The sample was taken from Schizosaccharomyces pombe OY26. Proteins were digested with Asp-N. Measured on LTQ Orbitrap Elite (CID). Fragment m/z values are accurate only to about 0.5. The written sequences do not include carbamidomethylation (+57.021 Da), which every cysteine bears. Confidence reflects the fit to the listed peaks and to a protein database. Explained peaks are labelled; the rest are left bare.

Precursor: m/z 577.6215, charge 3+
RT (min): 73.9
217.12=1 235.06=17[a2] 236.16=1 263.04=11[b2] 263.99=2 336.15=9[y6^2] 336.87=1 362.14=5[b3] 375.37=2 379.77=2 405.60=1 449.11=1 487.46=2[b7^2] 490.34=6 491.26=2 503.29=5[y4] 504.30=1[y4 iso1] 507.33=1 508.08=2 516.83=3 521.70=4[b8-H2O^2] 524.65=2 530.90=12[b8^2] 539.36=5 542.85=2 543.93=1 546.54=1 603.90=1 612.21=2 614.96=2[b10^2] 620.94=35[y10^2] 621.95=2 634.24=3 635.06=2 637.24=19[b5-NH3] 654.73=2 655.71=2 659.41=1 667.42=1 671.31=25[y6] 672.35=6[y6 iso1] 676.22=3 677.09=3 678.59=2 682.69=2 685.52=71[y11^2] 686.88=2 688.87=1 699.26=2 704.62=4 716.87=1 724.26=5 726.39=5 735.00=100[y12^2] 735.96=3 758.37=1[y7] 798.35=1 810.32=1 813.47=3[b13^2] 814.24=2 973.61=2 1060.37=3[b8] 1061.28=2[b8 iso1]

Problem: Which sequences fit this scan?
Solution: DFVEYRYSPAQLRS, 0.99

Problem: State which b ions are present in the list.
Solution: b2, b3, b7, b8, b10 and b13.

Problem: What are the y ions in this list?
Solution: y4, y6, y7, y10, y11 and y12.

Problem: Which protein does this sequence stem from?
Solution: Sulfate adenylyltransferase (sua1, P78937), residues 166 to 179.

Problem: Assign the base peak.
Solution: The peak at m/z 735.00 is assigned to y12^2, which represents the last 12 residues (VEYRYSPAQLRS), charge 2+.